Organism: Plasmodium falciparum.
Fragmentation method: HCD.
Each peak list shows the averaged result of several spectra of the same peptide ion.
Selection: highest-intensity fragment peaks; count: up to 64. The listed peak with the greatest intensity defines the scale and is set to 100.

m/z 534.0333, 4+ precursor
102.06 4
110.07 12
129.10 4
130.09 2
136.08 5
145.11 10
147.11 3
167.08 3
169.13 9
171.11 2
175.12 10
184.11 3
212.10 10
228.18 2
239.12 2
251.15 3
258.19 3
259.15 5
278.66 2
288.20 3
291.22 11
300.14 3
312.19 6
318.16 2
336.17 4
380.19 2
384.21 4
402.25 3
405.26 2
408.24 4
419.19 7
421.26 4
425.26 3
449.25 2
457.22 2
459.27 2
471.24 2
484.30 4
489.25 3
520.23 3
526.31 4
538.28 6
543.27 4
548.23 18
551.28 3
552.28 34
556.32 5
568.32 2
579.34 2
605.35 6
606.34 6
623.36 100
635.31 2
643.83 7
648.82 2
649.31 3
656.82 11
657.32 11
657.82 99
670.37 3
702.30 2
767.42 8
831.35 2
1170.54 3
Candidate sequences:
1. (itraq4)-NC(cam)EPGEK(itraq4)PNPVPTHLR (99%)
Calculated monoisotopic mass: 2132.1040 Da; Share of listed intensity explained: 77%; Residues the ladder does not order: P4-G5, P8-N9, P10-V11
Peaks accounted for:
imm. E 102.06
imm. H 110.07
tag ion 145.11
y1 175.12
int. PN-CO 184.11
int. PN 212.10
int. TH 239.12
int. HL 251.15
b1 259.15
y2 288.20
y5^2 312.19
int. PTH-H2O 318.16
int. PTH 336.17
int. EK(itraq4) 402.25
y3-NH3 408.24
b2 419.19
y3 425.26
int. PTHL 449.25
int. GEK(itraq4) 459.27
int. K(itraq4)PN 484.30
a3 520.23
y4 526.31
b7-H2O^2 543.27
b3 548.23
b7^2 552.28
int. PGEK(itraq4) 556.32
y5-H2O 605.35
y5-NH3 606.34
y5 623.36
b9-H2O^2 648.82
b9-NH3^2 649.31
b9^2 657.82
b5 702.30
int. PGEK(itraq4)PN 767.42
b6 831.35